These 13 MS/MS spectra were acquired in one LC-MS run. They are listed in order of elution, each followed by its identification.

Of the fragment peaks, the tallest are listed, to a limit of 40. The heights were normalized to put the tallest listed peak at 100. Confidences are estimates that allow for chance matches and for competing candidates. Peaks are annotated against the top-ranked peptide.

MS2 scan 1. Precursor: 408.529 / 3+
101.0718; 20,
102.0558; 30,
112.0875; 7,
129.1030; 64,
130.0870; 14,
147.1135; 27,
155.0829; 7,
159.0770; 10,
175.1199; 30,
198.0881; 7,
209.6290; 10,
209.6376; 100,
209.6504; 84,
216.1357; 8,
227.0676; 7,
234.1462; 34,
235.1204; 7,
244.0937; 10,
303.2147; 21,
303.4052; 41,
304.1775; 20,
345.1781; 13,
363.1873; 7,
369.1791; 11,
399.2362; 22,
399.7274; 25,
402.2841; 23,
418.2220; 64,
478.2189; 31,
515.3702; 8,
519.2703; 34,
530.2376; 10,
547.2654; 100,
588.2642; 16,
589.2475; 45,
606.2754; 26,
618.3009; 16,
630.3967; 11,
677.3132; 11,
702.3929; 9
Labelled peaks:
y1 147.1135
y2 234.1462
y3 363.1873
y4 478.2189
y5 606.2754
y6 677.3132
b2 304.1775
b3 418.2220
b4 547.2654
b5 618.3009
y1-H2O 129.1030
y1-NH3 130.0870
y2-H2O 216.1357
y3-H2O 345.1781
y5-H2O 588.2642
y5-NH3 589.2475
b4-NH3 530.2376
a4 519.2703
internal NE 244.0937
imm. Q 101.0718
imm. E 102.0558
imm. R-NH3 112.0875
Potential peptides:
- RFNEAQDESK | 0.99
Modified residues: none | Calculated mass: 1222.5578 Da | Order taken from the database: R1-F2

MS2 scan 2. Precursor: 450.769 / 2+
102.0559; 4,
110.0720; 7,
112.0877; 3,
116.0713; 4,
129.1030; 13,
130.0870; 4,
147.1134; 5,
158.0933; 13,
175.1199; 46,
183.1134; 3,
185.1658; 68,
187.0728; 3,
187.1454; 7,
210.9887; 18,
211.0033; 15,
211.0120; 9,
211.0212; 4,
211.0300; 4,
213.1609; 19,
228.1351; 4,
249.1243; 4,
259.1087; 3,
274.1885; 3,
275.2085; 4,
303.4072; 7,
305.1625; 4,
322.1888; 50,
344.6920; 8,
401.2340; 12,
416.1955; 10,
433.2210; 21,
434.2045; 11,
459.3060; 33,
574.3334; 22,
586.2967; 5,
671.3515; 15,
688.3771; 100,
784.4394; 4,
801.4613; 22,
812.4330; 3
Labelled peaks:
y1 175.1199
y2 274.1885
y4 459.3060
y5 574.3334
y6 688.3771
y6^2+ 344.6920
y7 801.4613
y7^2+ 401.2340
b2 213.1609
y1-NH3 158.0933
y6-NH3 671.3515
y7-NH3 784.4394
a2 185.1658
internal LN 228.1351
imm. R-NH3 112.0877
Potential peptides:
- VLNDGKVR | 0.99
Modified residues: none | Calculated mass: 899.5189 Da | Order taken from the database: G5-K6

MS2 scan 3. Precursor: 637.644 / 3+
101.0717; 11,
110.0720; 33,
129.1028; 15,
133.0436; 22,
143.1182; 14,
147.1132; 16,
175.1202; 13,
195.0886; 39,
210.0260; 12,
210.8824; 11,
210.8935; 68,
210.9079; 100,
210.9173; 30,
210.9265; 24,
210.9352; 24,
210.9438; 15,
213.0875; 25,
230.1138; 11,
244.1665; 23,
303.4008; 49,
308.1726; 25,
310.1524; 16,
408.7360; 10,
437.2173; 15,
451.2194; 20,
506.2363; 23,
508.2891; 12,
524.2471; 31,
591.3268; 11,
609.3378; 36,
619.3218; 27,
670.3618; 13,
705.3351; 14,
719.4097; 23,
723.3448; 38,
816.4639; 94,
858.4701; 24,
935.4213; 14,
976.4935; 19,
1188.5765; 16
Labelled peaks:
y1 147.1132
y6 719.4097
y7 816.4639
y7^2+ 408.7360
y8 976.4935
y10 1188.5765
b3 310.1524
b7 723.3448
b9 935.4213
y1-H2O 129.1028
b7-H2O 705.3351
internal PPEFAK 670.3618
imm. Q 101.0717
imm. H 110.0720
imm. C(cam) 133.0436
Potential peptides:
- ATHPSTQPDC(cam)PPEFAKK | 0.90
Modified residues: carbamidomethylation on C10 | Calculated mass: 1909.8992 Da | Order taken from the database: A1-H3, P4-Q7, P8-D9, P12-K16

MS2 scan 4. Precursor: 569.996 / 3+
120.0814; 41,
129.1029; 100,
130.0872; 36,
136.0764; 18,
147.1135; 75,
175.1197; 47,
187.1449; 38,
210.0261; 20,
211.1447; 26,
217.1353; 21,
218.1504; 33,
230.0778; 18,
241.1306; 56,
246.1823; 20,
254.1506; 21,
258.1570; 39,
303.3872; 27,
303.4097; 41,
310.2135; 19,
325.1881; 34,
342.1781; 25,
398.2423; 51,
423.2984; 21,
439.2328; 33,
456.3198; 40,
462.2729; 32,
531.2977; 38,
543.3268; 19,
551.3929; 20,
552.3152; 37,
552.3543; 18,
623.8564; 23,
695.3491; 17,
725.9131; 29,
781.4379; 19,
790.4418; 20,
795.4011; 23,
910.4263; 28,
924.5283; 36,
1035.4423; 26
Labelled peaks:
y1 147.1135
y2 218.1504
y4 462.2729
y13^2+ 725.9131
b2 258.1570
b9^2+ 531.2977
b11^2+ 623.8564
b14^2+ 781.4379
y1-H2O 129.1029
y1-NH3 130.0872
b2-NH3 241.1306
imm. F 120.0814
Potential peptides:
- TRPPRQPLDGKPFAK | 0.90
Modified residues: none | Calculated mass: 1706.9580 Da | Order taken from the database: T1-R2, P3-D9, G10-K11, P12-F13
Looks chimeric with: NDDNELTYR/2 at m/z 570.25, with y1 175.1197, b2 230.0778, y3 439.2328, y4 552.3152, y6 795.4011, y7 910.4263

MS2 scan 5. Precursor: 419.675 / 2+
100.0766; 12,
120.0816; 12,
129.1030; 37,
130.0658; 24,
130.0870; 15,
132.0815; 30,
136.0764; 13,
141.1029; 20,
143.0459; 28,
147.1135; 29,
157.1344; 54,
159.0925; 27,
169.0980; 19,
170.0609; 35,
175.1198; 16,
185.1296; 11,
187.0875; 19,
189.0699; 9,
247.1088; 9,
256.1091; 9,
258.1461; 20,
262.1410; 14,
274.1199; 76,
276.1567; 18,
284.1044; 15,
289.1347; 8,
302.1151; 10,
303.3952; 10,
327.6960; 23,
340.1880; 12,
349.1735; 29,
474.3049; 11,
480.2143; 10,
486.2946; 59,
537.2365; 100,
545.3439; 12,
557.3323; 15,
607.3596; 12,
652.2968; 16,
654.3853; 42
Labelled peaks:
y1 147.1135
y2 262.1410
y3 349.1735
y4 480.2143
y5 537.2365
b2 302.1151
y1-H2O 129.1030
y1-NH3 130.0870
b2-H2O 284.1044
a2 274.1199
imm. W 159.0925
Potential peptides:
- DWGMSDK | 0.99
Modified residues: none | Calculated mass: 837.3327 Da | Order taken from the database: D1-W2

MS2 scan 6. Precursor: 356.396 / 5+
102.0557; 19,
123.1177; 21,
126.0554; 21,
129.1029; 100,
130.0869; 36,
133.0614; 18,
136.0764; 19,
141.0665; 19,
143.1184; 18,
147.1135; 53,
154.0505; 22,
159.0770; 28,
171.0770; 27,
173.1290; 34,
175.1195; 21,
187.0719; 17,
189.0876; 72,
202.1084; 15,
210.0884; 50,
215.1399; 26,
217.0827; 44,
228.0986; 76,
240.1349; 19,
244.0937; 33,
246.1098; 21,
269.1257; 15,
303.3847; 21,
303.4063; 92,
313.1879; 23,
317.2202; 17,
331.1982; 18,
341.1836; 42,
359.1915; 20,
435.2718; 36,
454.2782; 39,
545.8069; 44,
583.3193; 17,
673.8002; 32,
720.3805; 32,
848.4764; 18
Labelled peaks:
y1 147.1135
y3 317.2202
y4 454.2782
y5 583.3193
y6 720.3805
y7 848.4764
y9^2+ 545.8069
b2 159.0770
b3 246.1098
b4 359.1915
y1-H2O 129.1029
y1-NH3 130.0869
b2-H2O 141.0665
b3-H2O 228.0986
b4-H2O 341.1836
a4 331.1982
imm. E 102.0557
Potential peptides:
- GTSLISELEKHEHGIK | 0.99
Modified residues: none | Calculated mass: 1776.9370 Da | Order taken from the database: G1-T2, I5-E7, L8-E9, G14-I15

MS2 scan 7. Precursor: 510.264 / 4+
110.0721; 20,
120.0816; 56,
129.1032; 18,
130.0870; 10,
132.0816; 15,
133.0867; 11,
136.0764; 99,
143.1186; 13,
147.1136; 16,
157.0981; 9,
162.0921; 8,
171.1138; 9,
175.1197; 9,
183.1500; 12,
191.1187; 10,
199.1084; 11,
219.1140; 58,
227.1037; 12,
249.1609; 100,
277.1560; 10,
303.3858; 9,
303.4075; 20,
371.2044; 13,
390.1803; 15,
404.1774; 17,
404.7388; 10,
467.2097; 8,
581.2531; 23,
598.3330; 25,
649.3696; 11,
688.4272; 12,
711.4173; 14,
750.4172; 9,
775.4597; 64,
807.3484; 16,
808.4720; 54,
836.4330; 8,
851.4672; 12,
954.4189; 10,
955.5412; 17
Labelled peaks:
y1 147.1136
y3 371.2044
y5 598.3330
y6 711.4173
y7 808.4720
y7^2+ 404.7388
y8 955.5412
b2 277.1560
y1-H2O 129.1032
y1-NH3 130.0870
a2 249.1609
internal PT-CO 171.1138
internal PT 199.1084
internal PE 227.1037
internal PTMH 467.2097
internal PTMHN 581.2531
imm. H 110.0721
imm. F 120.0816
imm. Y 136.0764
Potential peptides:
- YIPTMHNPEFPINLHSK | 0.90
Modified residues: none | Calculated mass: 2037.0142 Da | Order taken from the database: Y1-I2, P3-E9, N13-L14, H15-S16

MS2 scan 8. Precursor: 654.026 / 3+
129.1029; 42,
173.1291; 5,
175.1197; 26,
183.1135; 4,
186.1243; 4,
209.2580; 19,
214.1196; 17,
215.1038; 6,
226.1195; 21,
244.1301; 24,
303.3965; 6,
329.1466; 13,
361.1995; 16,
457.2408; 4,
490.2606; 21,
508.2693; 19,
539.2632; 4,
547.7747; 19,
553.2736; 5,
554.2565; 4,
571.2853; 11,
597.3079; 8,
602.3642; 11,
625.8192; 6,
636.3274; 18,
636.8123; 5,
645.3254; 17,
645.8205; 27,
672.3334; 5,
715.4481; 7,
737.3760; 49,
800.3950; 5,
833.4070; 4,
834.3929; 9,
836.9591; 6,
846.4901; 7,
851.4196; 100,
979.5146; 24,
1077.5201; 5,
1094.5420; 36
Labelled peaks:
y1 175.1197
y5 602.3642
y6 715.4481
y7 846.4901
y15^2+ 836.9591
b2-H2O 183.1135
a2 173.1291
Potential peptides:
- ISSPTGSKDLQMINISLR | 0.90
Modified residues: none | Calculated mass: 1959.0459 Da | Order taken from the database: I1-S3, P4-Q11, N14-L17

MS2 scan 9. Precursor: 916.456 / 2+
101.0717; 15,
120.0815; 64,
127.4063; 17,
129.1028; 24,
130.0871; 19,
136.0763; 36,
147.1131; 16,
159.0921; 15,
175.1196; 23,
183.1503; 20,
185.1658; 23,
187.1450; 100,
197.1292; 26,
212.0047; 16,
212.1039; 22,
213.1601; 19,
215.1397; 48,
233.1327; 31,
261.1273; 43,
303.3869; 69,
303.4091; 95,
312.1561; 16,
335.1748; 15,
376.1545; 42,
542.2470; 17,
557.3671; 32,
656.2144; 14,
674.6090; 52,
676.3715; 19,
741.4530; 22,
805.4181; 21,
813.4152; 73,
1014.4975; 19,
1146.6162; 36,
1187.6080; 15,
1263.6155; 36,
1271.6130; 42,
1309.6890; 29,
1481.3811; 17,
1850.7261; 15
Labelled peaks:
y1 147.1131
y5 557.3671
y7 741.4530
y11 1146.6162
y12 1309.6890
b2 261.1273
b3 376.1545
y1-H2O 129.1028
y1-NH3 130.0871
b2-CH4SO 197.1292
b3-CH4SO 312.1561
a2 233.1327
imm. F 120.0815
imm. Y 136.0763
Potential peptides:
- M(ox)LDFYSGFNPSPLSIK | 0.90
Modified residues: oxidation on M1 | Calculated mass: 1830.8862 Da | Order taken from the database: M1-L2, S6-N9, P10-S11, P12-I15

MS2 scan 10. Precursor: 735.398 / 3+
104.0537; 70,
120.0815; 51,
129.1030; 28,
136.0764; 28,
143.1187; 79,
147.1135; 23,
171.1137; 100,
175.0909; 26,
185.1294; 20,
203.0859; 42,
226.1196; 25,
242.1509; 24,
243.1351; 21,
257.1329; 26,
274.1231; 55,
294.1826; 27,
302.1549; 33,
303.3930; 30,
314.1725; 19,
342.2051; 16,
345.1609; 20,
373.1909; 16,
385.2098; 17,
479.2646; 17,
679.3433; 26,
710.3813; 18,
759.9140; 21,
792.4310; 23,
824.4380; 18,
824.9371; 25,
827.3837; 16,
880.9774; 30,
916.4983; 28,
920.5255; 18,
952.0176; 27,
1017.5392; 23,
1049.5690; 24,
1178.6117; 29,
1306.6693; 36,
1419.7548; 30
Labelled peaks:
y1 147.1135
y2 294.1826
y4 479.2646
y6 679.3433
y7 792.4310
y8 920.5255
y9 1049.5690
y10 1178.6117
y11 1306.6693
y12 1419.7548
y12^2+ 710.3813
y13^2+ 759.9140
y14^2+ 824.4380
y15^2+ 880.9774
y16^2+ 916.4983
y17^2+ 952.0176
y18^2+ 1017.5392
b2 171.1137
b3 302.1549
b4 373.1909
y1-H2O 129.1030
a2 143.1187
internal AM-CO 175.0909
internal AL 185.1294
internal AM 203.0859
internal LQ 242.1509
internal LE 243.1351
internal AMA 274.1231
internal ALE 314.1725
internal LEV 342.2051
internal AMAA 345.1609
internal AALE 385.2098
imm. M 104.0537
imm. F 120.0815
y14^2+ isotope 824.9371
Potential peptides:
- VAMAALEVLQEEKLAENAFK | 0.99
Modified residues: none | Calculated mass: 2203.1559 Da | Order taken from the database: V1-A2, A15-E16, N17-A18

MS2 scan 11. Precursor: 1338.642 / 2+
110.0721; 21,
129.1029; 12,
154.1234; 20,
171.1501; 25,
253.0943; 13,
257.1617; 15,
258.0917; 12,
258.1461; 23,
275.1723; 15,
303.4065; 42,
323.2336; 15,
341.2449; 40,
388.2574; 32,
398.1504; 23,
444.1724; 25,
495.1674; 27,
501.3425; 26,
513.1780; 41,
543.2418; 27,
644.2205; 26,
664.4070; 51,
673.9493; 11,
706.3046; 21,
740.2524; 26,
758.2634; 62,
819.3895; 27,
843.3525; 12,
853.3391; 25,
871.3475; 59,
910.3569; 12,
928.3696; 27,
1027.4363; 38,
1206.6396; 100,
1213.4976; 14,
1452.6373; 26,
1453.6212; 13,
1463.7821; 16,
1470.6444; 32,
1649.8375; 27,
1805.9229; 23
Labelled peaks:
y2 275.1723
y3 388.2574
y4 501.3425
y5 664.4070
y9 1206.6396
y12 1463.7821
y14 1649.8375
y16 1805.9229
b3 398.1504
b4 513.1780
b5 644.2205
b6 758.2634
b7 871.3475
b8 928.3696
b9 1027.4363
b11 1213.4976
b14 1470.6444
y1-H2O 129.1029
y2-H2O 257.1617
y2-NH3 258.1461
b4-H2O 495.1674
b6-H2O 740.2524
b7-H2O 853.3391
b8-H2O 910.3569
b14-H2O 1452.6373
b14-NH3 1453.6212
a7 843.3525
internal HD 253.0943
internal PC(cam) 258.0917
internal PC(cam)W 444.1724
internal VPC(cam)W 543.2418
internal PC(cam)WVY 706.3046
internal PC(cam)WVYL 819.3895
imm. H 110.0721
Potential peptides:
- EMHDMNIGVGEGTVPC(cam)WVYLLQK | 0.99
Modified residues: carbamidomethylation on C16 | Calculated mass: 2675.2546 Da | Order taken from the database: E1-H3, G10-E11, G12-V14, P15-V18, Q22-K23

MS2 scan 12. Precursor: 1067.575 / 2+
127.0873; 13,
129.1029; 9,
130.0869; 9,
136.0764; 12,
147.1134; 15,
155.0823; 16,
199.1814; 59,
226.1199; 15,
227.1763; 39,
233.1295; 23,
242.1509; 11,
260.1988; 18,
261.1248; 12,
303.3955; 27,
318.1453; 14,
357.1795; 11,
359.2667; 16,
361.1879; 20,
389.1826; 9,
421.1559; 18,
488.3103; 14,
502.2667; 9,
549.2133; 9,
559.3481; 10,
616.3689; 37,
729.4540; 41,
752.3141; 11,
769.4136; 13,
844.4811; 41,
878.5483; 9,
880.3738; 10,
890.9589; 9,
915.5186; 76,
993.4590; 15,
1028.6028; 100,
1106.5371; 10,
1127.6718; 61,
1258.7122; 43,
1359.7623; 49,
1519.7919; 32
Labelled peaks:
y1 147.1134
y2 260.1988
y3 359.2667
y4 488.3103
y5 559.3481
y6 616.3689
y7 729.4540
y8 844.4811
y9 915.5186
y10 1028.6028
y11 1127.6718
y12 1258.7122
y13 1359.7623
y14 1519.7919
b2 227.1763
b10 1106.5371
y1-H2O 129.1029
y1-NH3 130.0869
a2 199.1814
internal GP-CO 127.0873
internal GP 155.0823
internal AGP 226.1199
internal PY-CO 233.1295
internal IAG 242.1509
internal PY 261.1248
internal GPY 318.1453
internal ADLG 357.1795
internal AGPY 389.1826
internal PYC(cam) 421.1559
internal PYC(cam)TMV 752.3141
imm. Y 136.0764
Potential peptides:
- IIAGPYC(cam)TMVLADLGAEVIK | 0.99
Modified residues: carbamidomethylation on C7 | Calculated mass: 2133.1214 Da | Order taken from the database: A3-Y6

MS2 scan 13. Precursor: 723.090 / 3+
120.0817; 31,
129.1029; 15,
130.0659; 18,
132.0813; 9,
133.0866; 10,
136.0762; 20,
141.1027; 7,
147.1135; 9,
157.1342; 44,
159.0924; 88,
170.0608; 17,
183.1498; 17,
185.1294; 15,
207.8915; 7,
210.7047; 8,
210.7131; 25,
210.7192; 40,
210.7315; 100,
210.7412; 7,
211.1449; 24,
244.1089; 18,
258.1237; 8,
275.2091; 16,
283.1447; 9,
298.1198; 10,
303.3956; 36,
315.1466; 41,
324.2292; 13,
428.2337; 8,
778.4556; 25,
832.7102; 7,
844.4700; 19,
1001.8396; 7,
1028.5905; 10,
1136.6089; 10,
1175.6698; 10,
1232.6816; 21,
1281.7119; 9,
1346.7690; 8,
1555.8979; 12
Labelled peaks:
y1 147.1135
y2 275.2091
y7 844.4700
y9 1028.5905
y10 1175.6698
y11 1232.6816
y14 1555.8979
y14^2+ 778.4556
b2 185.1294
b4 428.2337
y1-H2O 129.1029
a2 157.1342
internal WGA 315.1466
internal LPL 324.2292
imm. F 120.0817
imm. W 159.0924
Potential peptides:
- ALWGALPLLGFAIGHFLDKK | 0.90
Modified residues: none | Calculated mass: 2166.2354 Da | Order taken from the database: A1-L2, W3-G4, A5-L6, P7-L9, A12-I13, G14-D18

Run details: The biological material was derived from Drosophila melanogaster. The study maps mitochondrial protein methylation in Drosophila larvae using stable isotope labelling of amino acids in flies (methyl-SILAF) on holidic food. These runs appear to test whether folate species contribute methyl groups to proteins: larvae were fed heavy-labelled serine and total lysates were compared with a background run. The protease used was trypsin. Precursor fragmentation: HCD.